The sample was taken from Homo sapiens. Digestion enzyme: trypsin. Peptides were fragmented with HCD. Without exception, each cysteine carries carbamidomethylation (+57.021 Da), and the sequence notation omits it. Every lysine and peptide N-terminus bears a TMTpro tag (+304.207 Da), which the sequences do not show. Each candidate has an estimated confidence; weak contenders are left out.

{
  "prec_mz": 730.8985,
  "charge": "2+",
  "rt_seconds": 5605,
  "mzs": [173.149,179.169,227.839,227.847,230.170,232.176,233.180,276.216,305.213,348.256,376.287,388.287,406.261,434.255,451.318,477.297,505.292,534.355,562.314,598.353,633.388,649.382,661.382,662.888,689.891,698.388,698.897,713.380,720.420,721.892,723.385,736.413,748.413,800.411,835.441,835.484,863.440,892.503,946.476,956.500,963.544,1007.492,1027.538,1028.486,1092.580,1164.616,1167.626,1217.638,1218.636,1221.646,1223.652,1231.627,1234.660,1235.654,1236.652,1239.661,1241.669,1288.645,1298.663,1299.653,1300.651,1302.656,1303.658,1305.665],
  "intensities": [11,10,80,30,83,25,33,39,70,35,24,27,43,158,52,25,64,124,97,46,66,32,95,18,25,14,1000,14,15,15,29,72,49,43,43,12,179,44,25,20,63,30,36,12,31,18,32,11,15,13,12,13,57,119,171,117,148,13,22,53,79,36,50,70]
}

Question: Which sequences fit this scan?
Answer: EAGVSDM[+15.9949]K - confident

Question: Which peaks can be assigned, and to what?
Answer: 451.318 -> y1, 598.353 -> y2, 713.380 -> y3, 800.411 -> y4, 956.500 -> y6, 1027.538 -> y7, 434.255 -> b1, 505.292 -> b2, 562.314 -> b3, 661.382 -> b4, 748.413 -> b5, 863.440 -> b6, 534.355 -> y2-CH4SO, 649.382 -> y3-CH4SO, 736.413 -> y4-CH4SO, 835.484 -> y5-CH4SO, 892.503 -> y6-CH4SO, 963.544 -> y7-CH4SO, 946.476 -> b7-CH4SO, 406.261 -> a1, 477.297 -> a2, 633.388 -> a4, 720.420 -> a5, 835.441 -> a6, 698.897 -> precursor-CH4SO++, 721.892 -> precursor-H2O++, 305.213 -> tag ion

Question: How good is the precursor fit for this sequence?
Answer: The calculated m/z comes out at 730.8992, for an error of -0.9 ppm.

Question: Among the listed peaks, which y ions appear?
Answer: y1, y2, y3, y4, y6 and y7.

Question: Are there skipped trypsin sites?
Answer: None present.